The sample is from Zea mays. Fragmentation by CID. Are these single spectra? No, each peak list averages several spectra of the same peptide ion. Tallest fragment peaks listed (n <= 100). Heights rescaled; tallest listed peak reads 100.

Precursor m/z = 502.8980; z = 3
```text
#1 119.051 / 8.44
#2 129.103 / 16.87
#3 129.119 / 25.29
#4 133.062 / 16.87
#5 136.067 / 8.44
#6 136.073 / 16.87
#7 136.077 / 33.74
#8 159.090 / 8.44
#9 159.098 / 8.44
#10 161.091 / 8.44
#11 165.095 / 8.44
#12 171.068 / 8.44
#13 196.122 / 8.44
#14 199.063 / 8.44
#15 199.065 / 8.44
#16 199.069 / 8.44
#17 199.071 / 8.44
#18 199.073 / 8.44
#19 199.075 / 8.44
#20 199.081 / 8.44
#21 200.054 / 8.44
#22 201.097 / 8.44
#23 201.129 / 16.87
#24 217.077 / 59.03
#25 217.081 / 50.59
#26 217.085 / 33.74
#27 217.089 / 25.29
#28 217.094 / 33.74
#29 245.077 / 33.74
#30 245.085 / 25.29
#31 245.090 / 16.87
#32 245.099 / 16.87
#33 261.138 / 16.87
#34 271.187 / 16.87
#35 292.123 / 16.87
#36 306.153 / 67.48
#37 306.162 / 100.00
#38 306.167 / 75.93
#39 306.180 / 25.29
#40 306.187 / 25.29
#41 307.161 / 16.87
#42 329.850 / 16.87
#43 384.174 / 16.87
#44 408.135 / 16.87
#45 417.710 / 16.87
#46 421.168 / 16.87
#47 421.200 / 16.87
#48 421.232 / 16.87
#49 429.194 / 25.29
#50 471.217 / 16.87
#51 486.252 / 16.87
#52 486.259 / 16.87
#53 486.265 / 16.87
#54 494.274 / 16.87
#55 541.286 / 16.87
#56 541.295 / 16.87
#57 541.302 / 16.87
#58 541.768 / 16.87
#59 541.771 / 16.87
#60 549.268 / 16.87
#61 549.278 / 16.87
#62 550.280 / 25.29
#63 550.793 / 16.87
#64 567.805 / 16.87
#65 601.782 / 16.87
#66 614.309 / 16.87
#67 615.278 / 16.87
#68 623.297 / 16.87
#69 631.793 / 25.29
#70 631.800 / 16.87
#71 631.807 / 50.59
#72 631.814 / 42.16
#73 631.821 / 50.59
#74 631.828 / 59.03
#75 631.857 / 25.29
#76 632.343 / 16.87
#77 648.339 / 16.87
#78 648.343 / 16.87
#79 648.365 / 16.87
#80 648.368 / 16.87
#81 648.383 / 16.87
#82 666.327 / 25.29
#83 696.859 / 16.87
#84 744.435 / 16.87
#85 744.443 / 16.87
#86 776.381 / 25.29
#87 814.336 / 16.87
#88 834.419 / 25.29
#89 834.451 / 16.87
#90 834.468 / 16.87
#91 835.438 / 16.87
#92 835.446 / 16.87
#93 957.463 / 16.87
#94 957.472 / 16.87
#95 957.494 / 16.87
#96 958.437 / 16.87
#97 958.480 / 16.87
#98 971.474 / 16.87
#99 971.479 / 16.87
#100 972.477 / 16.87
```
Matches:
- DEYQHWVKDMR [confident]
Calculated monoisotopic mass: 1505.6721 Da; Residues the ladder does not order: D1-E2, M10-R11
Identified fragments: 306.162: y2 | 217.081: a2 | 631.807: y9 2+ | 136.077: imm(Y) | 245.077: b2 | 550.280: y8 2+ | 834.419: y6 | 408.135: b3 | 417.710: y6 2+ | 421.168: b6-H2O 2+ | 421.200: y3 | 486.252: y7 2+ | 541.286: y8-H2O 2+ | 541.768: y8-NH3 2+ | 549.278: y4 | 623.297: y9-NH3 2+ | 648.343: y5 | 958.437: b7 | 971.479: y7 | 972.477: y7 isotope | 159.090: imm(W)